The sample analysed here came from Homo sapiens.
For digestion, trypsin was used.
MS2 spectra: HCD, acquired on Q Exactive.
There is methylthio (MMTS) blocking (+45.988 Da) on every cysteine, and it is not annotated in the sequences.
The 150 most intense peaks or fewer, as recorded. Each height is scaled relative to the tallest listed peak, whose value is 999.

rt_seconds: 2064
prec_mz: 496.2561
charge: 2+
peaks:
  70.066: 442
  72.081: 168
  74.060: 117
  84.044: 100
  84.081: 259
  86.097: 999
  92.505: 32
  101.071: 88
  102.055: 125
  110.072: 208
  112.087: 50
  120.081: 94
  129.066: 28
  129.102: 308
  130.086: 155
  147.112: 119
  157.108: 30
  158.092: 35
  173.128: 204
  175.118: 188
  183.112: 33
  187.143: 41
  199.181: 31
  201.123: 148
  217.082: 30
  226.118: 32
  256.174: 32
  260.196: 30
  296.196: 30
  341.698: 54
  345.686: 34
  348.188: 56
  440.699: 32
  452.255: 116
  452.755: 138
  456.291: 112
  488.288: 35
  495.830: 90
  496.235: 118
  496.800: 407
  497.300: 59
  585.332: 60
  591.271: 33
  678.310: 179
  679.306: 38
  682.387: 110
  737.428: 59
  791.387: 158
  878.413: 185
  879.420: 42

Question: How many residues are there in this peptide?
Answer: 9 residues in total.

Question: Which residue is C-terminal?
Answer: K, lysine.

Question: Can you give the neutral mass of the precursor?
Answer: The expression (m/z − 1.00728) × 2 evaluates to 990.498 Da.

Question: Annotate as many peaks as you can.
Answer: 147.112 = y1; 348.188 = y3; 591.271 = y5; 678.310 = y6; 791.387 = y7; 878.413 = y8; 201.123 = b2; 129.102 = y1-H2O; 130.086 = y1-NH3; 183.112 = b2-H2O; 296.196 = b3-H2O; 173.128 = a2; 217.082 = internal ES; 84.044 = immonium E-H2O; 84.081 = immonium K-NH3; 86.097 = immonium L/I; 102.055 = immonium E; 879.420 = y8 M+1

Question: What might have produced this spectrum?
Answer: ISLSNESNK (confidence 0.99)

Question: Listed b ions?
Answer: b2.

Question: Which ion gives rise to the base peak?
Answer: Ion: immonium L/I. m/z: 86.097. Corresponds to the immonium ion of leucine or isoleucine.

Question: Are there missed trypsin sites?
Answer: There are none.